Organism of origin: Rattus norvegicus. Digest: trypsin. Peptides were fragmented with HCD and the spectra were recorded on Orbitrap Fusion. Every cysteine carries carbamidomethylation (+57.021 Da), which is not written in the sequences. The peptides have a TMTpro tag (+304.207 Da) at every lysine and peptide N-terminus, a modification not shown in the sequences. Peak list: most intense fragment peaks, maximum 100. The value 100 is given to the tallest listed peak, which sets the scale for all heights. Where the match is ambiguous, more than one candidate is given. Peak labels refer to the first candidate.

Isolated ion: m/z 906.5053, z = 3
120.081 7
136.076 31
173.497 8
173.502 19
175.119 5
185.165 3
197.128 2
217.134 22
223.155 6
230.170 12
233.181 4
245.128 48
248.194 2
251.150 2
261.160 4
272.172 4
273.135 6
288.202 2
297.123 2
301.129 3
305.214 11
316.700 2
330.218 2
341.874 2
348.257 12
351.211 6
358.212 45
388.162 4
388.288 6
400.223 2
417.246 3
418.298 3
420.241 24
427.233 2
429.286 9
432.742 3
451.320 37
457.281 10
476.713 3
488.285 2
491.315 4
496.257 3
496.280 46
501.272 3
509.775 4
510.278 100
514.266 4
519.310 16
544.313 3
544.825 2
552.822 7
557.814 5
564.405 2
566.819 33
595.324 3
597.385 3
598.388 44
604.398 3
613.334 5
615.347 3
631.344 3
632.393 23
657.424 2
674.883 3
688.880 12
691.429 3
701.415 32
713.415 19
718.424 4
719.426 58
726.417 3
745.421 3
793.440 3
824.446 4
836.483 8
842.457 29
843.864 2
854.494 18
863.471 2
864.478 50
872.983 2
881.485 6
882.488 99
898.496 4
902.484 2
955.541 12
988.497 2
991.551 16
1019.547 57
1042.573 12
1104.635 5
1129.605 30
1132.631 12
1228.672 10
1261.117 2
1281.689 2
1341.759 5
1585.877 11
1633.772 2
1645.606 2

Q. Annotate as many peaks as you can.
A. 451.320 -> y1 | 598.388 -> y2 | 713.415 -> y3 | 842.457 -> y4 | 955.541 -> y5 | 1042.573 -> y6 | 1129.605 -> y7 | 1228.672 -> y8 | 1341.759 -> y9 | 1585.877 -> y11 | 793.440 -> y11++ | 420.241 -> b1 | 519.310 -> b2 | 632.393 -> b3 | 719.426 -> b4 | 882.488 -> b5 | 1019.547 -> b6 | 510.278 -> b6++ | 1132.631 -> b7 | 566.819 -> b7++ | 615.347 -> b8++ | 688.880 -> b9++ | 745.421 -> b10++ | 824.446 -> y4-H2O | 701.415 -> b4-H2O | 864.478 -> b5-H2O | 501.272 -> b6-H2O++ | 557.814 -> b7-H2O++ | 872.983 -> b13-H2O++ | 491.315 -> a2 | 604.398 -> a3 | 691.429 -> a4 | 854.494 -> a5 | 991.551 -> a6 | 1104.635 -> a7 | 217.134 -> internal-PF-CO | 223.155 -> internal-HI-CO | 245.128 -> internal-PF | 251.150 -> internal-HI | 261.160 -> internal-FL | 273.135 -> internal-YH-CO | 301.129 -> internal-YH | 358.212 -> internal-IPF | 388.162 -> internal-SYH | 457.281 -> internal-PFLV | 544.313 -> internal-PFLVS | 631.344 -> internal-PFLVSS | 120.081 -> imm. F | 136.076 -> imm. Y | 305.214 -> cleaved tag

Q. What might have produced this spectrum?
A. DVLSYHIPFLVSSIEDFK (prob. 99%)

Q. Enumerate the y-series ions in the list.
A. y1, y2, y3, y4, y5, y6, y7, y8, y9 and y11.

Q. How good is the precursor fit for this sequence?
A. The calculated value is m/z 906.5064, and the resulting error is -1.2 ppm.

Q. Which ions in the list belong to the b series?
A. b1, b2, b3, b4, b5, b6, b7, b8, b9 and b10.